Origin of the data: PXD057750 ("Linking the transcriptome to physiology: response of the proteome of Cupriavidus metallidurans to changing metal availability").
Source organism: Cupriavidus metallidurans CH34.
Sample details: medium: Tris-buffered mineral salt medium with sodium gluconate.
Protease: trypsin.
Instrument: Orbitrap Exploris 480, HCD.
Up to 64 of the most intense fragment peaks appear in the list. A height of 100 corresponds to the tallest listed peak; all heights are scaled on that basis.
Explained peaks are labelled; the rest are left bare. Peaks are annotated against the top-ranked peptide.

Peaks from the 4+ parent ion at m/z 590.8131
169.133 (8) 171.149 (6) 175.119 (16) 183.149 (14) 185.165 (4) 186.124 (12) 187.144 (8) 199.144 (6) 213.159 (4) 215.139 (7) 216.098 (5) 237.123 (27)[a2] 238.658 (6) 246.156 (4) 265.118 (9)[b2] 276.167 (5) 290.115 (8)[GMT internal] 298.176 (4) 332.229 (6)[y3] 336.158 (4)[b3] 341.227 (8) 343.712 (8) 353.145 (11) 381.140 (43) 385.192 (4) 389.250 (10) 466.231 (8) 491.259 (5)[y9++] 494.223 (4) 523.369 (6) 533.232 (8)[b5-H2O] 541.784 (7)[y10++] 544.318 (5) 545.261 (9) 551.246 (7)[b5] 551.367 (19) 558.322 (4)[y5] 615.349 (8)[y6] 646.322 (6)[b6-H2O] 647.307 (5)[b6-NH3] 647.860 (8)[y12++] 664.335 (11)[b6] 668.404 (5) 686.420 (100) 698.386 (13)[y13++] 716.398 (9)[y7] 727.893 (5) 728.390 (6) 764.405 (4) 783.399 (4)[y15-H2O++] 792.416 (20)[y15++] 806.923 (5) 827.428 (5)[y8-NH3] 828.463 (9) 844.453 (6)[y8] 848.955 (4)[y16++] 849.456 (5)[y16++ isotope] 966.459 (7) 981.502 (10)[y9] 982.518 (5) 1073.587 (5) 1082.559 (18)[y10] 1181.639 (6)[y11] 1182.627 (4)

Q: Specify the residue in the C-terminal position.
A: That is lysine (K).

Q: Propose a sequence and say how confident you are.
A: TYATNILGMTLVTHQTGPEGKK
ID confidence: firm